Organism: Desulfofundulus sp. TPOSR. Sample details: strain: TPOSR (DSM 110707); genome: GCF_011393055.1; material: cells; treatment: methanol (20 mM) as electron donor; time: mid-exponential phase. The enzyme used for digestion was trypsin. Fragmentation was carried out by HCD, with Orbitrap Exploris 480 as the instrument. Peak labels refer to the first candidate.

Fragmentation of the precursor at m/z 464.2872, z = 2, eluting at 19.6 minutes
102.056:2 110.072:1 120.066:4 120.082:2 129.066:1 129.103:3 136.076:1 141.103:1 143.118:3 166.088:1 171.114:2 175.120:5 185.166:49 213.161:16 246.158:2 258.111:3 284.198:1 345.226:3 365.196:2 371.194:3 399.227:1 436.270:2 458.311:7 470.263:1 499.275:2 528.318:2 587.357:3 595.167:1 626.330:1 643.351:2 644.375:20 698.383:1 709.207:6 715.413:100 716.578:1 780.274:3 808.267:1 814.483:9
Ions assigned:
175.120 y1
246.158 y2
345.226 y3
458.311 y4
587.357 y5
644.375 y6
715.413 y7
814.483 y8
213.161 b2
284.198 b3
470.263 b5
698.383 y7-NH3
399.227 y8-NH3++
185.166 a2
129.066 int(AG)
143.118 int(VA-CO)
171.114 int(VA)
258.111 int(AGE)
371.194 int(AGEL)
102.056 imm. E
ID: LVAGELVAR
Assignment confidence: 99%
Not ruled out: n/a
Modifications: none
Cleavages seen: 8 of 8
Stretches of unproven order: none